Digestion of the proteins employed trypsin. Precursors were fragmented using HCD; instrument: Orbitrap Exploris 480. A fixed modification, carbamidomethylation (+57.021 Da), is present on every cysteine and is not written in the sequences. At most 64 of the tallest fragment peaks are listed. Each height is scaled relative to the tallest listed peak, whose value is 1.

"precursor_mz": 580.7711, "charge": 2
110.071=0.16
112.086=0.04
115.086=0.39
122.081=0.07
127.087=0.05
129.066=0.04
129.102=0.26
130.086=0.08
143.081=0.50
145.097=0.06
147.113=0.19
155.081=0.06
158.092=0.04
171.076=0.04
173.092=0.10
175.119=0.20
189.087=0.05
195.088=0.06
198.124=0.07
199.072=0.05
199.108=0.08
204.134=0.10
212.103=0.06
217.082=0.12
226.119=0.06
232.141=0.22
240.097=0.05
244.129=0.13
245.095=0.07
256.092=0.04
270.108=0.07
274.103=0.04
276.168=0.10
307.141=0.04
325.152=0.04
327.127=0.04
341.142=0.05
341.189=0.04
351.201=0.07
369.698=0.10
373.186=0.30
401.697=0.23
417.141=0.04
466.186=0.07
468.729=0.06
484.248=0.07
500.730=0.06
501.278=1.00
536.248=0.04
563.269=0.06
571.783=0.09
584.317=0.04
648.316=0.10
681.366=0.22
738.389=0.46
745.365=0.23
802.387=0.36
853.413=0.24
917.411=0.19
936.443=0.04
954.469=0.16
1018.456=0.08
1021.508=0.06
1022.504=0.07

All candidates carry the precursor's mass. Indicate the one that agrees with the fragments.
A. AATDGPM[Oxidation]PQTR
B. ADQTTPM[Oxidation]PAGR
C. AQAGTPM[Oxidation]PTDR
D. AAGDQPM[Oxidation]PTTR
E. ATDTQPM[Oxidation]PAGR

A fits best.

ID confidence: very strong
Ions assigned: imm. R-NH3 = 112.086, a2 = 115.086, int. GP-CO = 127.087, b2 = 143.081, int. AT-CO = 145.097, int. GP = 155.081, y1-NH3 = 158.092, int. AT = 173.092, y1 = 175.119, int. TD-CO = 189.087, int. TD-H2O = 199.072, int. TD = 217.082, b3-H2O = 226.119, b3 = 244.129, int. PM[Oxidation] = 245.095, int. TDG-H2O = 256.092, int. DGP = 270.108, int. TDG = 274.103, y2 = 276.168, b4-H2O = 341.142, y6-CH4SO^2 = 341.189, y7-CH4SO^2 = 369.698, y6^2 = 373.186, y7^2 = 401.697, int. DGPM[Oxidation] = 417.141, y4-NH3 = 484.248, y9-H2O^2 = 500.730, y4 = 501.278, y10-H2O^2 = 536.248, y5-CH4SO = 584.317, y5 = 648.316, y6-CH4SO = 681.366, y7-CH4SO = 738.389, y6 = 745.365, y7 = 802.387, y8-CH4SO = 853.413, y8 = 917.411, y9-CH4SO = 954.469, y9 = 1018.456